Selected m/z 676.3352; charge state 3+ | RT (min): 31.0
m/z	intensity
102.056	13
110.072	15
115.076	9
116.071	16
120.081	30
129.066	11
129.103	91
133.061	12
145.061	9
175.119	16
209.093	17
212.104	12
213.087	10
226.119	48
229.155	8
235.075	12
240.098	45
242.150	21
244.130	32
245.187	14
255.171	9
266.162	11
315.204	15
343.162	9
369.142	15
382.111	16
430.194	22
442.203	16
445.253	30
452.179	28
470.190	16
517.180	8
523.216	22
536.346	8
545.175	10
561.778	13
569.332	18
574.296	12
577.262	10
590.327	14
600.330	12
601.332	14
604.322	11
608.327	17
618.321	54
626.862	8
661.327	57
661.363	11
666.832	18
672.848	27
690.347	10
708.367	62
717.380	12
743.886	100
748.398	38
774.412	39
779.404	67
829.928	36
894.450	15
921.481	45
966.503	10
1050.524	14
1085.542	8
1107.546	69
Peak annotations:
mz,ion
175.12,y1 +R
608.33,y10^2
672.85,y11^2 +E
708.37,y12^2 +A
743.89,y13^2 +A
779.40,y14^2 +A
829.93,y15^2 +T
894.45,y16^2 +E
240.10,b2 +(-17.03)-QQ
369.14,b3 +E
470.19,b4 +T
452.18,b4-18
523.22,b5-18
212.10,a2
226.12,int. TAA-18
244.13,int. TAA
343.16,int. AAAE
430.19,int. QETA
102.06,immonium E
110.07,immonium H
ID: (-17.03)-QQETAAAETETRTHTLTR
Est. probability: 90%
PTMs: cyclisation to pyroglutamate on the N-terminus | Elemental formula: C82H135N27O33 | Monoisotopic mass: 2025.9716 Da | Error: +6.0 ppm | Explained intensity: 41% | Backbone bonds with an ion: 8 of 17 | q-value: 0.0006 | Order not fixed by the main ion series: Q1-Q2, T9-T17

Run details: organism=Mus musculus. Sample details: material: brain; strain: C57BL/KS; genotype: Lepr db/+; health: lean control; time: age 15 weeks. Digestion enzyme: none used. Fragment ions were generated by HCD.